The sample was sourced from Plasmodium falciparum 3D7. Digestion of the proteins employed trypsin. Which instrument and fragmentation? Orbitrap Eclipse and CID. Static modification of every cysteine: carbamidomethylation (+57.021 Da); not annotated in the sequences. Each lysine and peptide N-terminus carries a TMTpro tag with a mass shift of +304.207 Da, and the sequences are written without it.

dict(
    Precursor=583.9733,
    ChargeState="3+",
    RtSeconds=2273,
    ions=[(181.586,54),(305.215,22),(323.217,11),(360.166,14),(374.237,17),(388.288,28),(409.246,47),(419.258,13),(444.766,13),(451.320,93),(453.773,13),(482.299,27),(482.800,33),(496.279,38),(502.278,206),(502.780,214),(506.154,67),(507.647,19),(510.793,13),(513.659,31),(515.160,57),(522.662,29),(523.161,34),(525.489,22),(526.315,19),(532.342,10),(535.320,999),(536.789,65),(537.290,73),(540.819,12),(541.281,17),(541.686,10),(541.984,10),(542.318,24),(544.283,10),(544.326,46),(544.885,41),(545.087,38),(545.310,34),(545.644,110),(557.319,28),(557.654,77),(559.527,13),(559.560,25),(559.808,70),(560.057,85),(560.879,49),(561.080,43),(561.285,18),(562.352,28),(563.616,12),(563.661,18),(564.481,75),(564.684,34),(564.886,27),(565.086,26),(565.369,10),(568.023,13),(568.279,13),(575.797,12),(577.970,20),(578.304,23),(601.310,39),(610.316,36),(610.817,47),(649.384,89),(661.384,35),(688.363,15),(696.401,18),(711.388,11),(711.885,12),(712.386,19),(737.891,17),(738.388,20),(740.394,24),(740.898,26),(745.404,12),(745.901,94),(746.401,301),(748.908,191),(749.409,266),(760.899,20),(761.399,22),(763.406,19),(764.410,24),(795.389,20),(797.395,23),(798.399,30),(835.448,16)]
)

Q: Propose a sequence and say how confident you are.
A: NLERADS[+79.9663]EK - 99%

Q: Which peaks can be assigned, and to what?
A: y1+ = 451.320; b1+ = 419.258; b2+ = 532.342; b3+ = 661.384; b4++ = 409.246; b5++ = 444.766; b6++ = 502.278; y2-H2O+ = 562.352; y3-H3PO4+ = 649.384; y4-H3PO4+ = 764.410; y5-H3PO4+ = 835.448; y6-H3PO4++ = 496.279; b7-H3PO4++ = 536.789; b8-H3PO4++ = 601.310; prec-H2O+++ = 577.970; intact tag = 305.215; b6++ 13C = 502.780; b7-H3PO4++ 13C = 537.290; prec-H2O+++ 13C = 578.304